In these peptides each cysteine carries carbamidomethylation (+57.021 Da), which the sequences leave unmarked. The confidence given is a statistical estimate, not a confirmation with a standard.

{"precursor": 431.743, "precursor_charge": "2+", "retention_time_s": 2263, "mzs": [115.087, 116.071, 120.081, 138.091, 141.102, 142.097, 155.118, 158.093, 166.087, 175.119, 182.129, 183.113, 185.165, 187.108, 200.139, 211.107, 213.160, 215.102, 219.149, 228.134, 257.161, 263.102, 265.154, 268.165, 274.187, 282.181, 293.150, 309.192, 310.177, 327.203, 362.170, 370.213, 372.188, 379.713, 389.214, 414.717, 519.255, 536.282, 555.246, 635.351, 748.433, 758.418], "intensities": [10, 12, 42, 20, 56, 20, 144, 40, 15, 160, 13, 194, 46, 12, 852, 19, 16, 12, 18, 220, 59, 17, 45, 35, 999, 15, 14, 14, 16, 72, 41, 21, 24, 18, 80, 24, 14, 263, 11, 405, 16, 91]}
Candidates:
1. NLVFDVR (99%)
Modifications: none
Calculated monoisotopic mass: 861.4709 Da
Explained intensity: 82%
Bond coverage: 6 of 6
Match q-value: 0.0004
Observed mass: 861.471 Da
Order taken from the database: none
Interpreted peaks: 120.081 (imm F) | 158.093 (y1-NH3) | 175.119 (y1) | 185.165 (internal LV-CO) | 187.108 (internal DV-CO) | 200.139 (a2) | 211.107 (b2-NH3) | 213.160 (internal LV) | 215.102 (internal DV) | 228.134 (b2) | 257.161 (y2-NH3) | 263.102 (internal FD) | 274.187 (y2) | 309.192 (b3-H2O) | 310.177 (b3-NH3) | 327.203 (b3) | 362.170 (internal VFD) | 372.188 (y3-NH3) | 389.214 (y3) | 519.255 (y4-NH3) | 536.282 (y4) | 635.351 (y5) | 748.433 (y6)

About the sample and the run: Proteolytic enzyme: trypsin. The fragmentation method was HCD, and the measurements were made on Q Exactive HF.